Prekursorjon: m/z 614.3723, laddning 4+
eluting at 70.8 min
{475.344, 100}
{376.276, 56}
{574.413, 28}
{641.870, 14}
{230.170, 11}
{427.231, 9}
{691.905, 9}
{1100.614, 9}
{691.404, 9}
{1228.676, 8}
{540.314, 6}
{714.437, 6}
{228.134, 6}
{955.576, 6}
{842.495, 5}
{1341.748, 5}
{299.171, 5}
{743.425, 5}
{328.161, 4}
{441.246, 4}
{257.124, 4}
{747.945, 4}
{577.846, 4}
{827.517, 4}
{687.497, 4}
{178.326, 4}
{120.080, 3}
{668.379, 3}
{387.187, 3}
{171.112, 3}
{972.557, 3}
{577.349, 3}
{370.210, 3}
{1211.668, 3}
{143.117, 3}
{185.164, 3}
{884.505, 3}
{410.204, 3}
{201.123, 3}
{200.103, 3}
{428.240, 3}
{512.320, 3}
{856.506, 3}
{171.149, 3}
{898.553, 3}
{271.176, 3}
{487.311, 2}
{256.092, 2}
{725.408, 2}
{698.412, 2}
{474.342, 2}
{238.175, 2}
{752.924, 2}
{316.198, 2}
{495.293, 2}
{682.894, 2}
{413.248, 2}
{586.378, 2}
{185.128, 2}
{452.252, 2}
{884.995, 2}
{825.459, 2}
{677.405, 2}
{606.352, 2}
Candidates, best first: {"VAGAQIQGAK[TMT6plex]EVLASDLVVK[TMT6plex]": 0.99}
Chemical formula: C104[13C]8H194N26[15N]2O32
Precursor error: -0.9 ppm
Matched intensity: 75%
Source protein: NAD(P) transhydrogenase, mitochondrial (NNT, Q13423)
Protein's organism: Homo sapiens
Neutral mass: 2453.460 Da
Order not shown by the fragments: V1-A2, G8-K10, A14-D16
Assigned peaks:
m/z 376.276: y1 +K[TMT6plex]
m/z 475.344: y2 +V
m/z 238.175: y2++
m/z 574.413: y3 +V
m/z 687.497: y4 +L
m/z 171.112: b2 +VA
m/z 228.134: b3 +G
m/z 299.171: b4 +A
m/z 427.231: b5 +Q
m/z 540.314: b6 +I
m/z 668.379: b7 +Q
m/z 577.349: b10++ +GAK[TMT6plex]
m/z 641.870: b11++ +E
m/z 691.404: b12++ +V
m/z 747.945: b13++ +L
m/z 410.204: b5-NH3
m/z 682.894: b12-NH3++
m/z 143.117: a2
m/z 271.176: a4
m/z 512.320: a6
m/z 185.128: int. LA
m/z 200.103: int. AQ
m/z 257.124: int. GAQ
m/z 328.161: int. AGAQ
m/z 370.210: int. QIQ
m/z 387.187: int. LASD
m/z 441.246: int. AQIQ
m/z 487.311: int. K[TMT6plex]E
m/z 586.378: int. K[TMT6plex]EV
m/z 230.170: cleaved tag
m/z 577.846: b10++ 13C
m/z 691.905: b12++ 13C

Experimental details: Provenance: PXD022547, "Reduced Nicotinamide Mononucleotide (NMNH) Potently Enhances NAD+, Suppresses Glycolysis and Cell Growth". Source species: Homo sapiens. Conditions of this sample: material: cultured cells. For digestion, trypsin was used. MS/MS on Orbitrap Fusion Lumos, fragmentation by HCD.